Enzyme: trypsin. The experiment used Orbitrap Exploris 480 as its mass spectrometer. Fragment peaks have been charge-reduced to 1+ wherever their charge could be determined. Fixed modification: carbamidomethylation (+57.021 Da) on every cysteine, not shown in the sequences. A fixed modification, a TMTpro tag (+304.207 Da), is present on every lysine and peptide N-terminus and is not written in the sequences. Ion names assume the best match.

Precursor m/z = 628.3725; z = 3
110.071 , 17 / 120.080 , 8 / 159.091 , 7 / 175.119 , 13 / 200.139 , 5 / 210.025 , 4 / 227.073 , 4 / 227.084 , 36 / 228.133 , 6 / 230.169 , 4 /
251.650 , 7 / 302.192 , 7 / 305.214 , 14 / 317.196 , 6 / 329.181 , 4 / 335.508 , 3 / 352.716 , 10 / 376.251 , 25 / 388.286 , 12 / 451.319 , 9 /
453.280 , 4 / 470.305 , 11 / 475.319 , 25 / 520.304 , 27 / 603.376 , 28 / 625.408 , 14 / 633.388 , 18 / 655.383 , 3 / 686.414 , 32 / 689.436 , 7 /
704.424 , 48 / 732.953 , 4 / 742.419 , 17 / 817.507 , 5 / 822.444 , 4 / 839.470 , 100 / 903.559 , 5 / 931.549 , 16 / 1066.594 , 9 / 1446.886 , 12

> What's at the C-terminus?
Arginine (R)

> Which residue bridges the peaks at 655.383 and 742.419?
Difference 87.036, in line with serine (S) (residue mass 87.032).

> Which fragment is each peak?
175.119: y1; 200.139: VQ-CO internal; 228.133: VQ internal; 305.214: whole tag; 329.181: VQT internal; 376.251: b1; 453.280: y4-NH3; 470.305: y4; 475.319: b2; 603.376: b3; 655.383: y6; 686.414: b4-H2O; 704.424: b4; 742.419: y7; 817.507: b5; 822.444: y8-NH3; 839.470: y8; 903.559: a6; 931.549: b6; 1066.594: y10

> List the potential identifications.
AVQTLNLPSGQPVVR
Estimated probability: 0.99
Competing matches: none close